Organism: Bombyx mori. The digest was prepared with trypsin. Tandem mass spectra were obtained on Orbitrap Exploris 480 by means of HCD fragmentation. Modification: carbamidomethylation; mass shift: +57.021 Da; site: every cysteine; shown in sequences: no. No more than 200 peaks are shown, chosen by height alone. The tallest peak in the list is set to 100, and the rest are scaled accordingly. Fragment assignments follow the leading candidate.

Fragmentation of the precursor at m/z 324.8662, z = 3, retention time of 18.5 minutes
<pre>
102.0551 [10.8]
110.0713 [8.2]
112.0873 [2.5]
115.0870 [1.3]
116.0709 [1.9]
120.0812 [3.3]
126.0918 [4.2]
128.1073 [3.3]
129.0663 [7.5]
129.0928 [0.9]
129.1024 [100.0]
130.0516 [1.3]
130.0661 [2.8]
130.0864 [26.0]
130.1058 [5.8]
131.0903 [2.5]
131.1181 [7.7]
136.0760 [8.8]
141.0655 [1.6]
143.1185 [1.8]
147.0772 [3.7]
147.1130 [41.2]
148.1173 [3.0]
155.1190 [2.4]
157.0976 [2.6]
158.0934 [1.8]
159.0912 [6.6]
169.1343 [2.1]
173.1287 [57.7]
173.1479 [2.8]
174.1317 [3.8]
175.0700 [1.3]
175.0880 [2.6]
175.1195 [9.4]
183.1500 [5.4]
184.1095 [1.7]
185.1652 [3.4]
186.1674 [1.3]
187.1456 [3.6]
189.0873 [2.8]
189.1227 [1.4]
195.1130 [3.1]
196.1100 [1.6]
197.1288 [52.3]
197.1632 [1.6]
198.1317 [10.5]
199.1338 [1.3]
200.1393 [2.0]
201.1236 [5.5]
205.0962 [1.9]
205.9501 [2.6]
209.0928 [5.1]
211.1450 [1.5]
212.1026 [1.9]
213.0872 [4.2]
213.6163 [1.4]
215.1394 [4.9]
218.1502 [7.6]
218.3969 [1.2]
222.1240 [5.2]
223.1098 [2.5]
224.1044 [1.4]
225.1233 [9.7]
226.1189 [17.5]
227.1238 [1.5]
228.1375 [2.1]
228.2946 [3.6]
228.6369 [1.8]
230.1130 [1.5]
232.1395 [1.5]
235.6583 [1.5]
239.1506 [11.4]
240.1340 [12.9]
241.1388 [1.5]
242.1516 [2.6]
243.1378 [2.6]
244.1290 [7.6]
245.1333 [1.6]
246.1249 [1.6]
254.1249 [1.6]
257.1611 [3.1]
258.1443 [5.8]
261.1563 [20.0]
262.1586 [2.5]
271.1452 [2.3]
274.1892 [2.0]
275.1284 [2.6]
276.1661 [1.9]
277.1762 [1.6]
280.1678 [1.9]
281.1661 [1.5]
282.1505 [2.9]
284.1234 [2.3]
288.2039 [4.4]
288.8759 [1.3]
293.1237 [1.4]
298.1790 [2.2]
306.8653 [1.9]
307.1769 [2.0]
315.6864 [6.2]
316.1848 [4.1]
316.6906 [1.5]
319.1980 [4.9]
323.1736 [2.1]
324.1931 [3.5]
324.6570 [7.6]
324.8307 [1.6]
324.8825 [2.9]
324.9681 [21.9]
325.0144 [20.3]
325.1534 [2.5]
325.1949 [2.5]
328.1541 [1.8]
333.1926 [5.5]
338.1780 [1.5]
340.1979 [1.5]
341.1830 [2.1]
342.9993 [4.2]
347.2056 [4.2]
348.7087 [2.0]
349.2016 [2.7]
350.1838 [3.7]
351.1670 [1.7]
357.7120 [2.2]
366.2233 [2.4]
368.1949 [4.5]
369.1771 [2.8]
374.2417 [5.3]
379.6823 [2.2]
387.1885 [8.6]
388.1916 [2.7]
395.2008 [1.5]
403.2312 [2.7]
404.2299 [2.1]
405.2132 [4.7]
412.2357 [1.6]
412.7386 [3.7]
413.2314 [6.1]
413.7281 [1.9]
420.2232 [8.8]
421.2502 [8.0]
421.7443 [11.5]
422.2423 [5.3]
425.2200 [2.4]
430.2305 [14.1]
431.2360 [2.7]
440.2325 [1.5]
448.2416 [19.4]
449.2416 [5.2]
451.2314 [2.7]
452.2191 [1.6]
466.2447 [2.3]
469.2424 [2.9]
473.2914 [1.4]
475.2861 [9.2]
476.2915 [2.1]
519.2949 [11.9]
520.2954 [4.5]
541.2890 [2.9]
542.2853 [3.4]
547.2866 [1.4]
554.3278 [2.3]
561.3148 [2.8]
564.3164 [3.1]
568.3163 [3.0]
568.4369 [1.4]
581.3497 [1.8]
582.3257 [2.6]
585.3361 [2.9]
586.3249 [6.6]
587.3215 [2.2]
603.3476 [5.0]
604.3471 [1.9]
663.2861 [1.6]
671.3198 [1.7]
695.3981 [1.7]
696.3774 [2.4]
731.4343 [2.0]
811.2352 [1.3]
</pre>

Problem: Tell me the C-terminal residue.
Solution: K (lysine).

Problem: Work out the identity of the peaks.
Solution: 147.1130 [y(1) +K], 261.1563 [y(2) +N], 374.2417 [y(3) +L], 475.2861 [y(4) +T], 603.3476 [y(5) +Q], 731.4343 [y(6) +K], 366.2233 [y(6)^2], 242.1516 [b(2) +LQ], 129.1024 [y(1)-H2O], 130.0864 [y(1)-NH3], 244.1290 [y(2)-NH3], 585.3361 [y(5)-H2O], 586.3249 [y(5)-NH3], 357.7120 [y(6)-NH3^2], 421.2502 [y(7)-H2O^2], 421.7443 [y(7)-NH3^2], 225.1233 [b(2)-NH3], 581.3497 [b(5)-H2O], 582.3257 [b(5)-NH3], 695.3981 [b(6)-NH3], 131.0903 [y(1)-NH3 13C], 148.1173 [y(1) 13C], 245.1333 [y(2)-NH3 13C], 262.1586 [y(2) 13C], 422.2423 [y(7)-NH3^2 13C], 476.2915 [y(4) 13C], 604.3471 [y(5) 13C]

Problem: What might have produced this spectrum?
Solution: LQKQTLNK
Assignment confidence: almost certain, 99%

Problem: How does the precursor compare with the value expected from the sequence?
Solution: Expected m/z 324.8661; deviation +0.4 ppm.

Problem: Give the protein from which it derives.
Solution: Egg-specific protein (693022, Q17219), residues 50 to 57.

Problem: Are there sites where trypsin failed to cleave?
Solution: 1 altogether: after K3.